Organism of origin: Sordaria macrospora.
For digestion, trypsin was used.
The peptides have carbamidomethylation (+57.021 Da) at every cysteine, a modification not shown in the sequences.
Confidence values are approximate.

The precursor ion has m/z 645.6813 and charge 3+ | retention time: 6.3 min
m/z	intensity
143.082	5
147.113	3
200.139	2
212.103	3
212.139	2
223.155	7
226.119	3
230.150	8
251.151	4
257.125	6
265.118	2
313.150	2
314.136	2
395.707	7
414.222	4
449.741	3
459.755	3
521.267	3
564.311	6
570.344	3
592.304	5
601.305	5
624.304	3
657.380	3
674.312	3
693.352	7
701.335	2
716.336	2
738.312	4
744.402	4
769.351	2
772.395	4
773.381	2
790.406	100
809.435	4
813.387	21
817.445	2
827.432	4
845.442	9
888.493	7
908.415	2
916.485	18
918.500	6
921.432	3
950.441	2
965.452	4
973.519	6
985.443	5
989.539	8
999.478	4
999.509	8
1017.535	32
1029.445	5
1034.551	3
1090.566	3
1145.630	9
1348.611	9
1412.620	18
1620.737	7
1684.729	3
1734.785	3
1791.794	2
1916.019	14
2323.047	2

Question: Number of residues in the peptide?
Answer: Residue count: 20.

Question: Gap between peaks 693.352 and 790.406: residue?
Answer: The observed gap, 97.054, agrees with the residue mass of proline (P), 97.053.

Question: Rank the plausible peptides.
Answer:
1. RSVVGASSTATKPTASSATR (0.99)

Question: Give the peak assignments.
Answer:
- 212.14: internal-TK-H2O
- 230.15: internal-TK
- 395.71: y8++
- 414.22: b9-H2O++
- 449.74: b10-H2O++
- 459.76: y9++
- 521.27: y5
- 564.31: b12-H2O++
- 570.34: b6
- 592.30: y6
- 693.35: y7
- 744.40: b8
- 772.40: y8-H2O
- 773.38: y8-NH3
- 790.41: y8
- 827.43: b9-H2O
- 845.44: b9
- 888.49: a10
- 916.49: b10
- 918.50: y9
- 989.54: a11
- 999.51: b11-H2O
- 1017.54: b11
- 1145.63: b12
Likely interfering peptide: AANLGHHSGPGPAPNTAGPHGSDM[Oxidation]ANK (4+, m/z 645.55): b2 143.08, y1 147.11, b3 257.13, y7 738.31, b11 999.48, y10 1029.45, y14 1412.62, y18 1734.79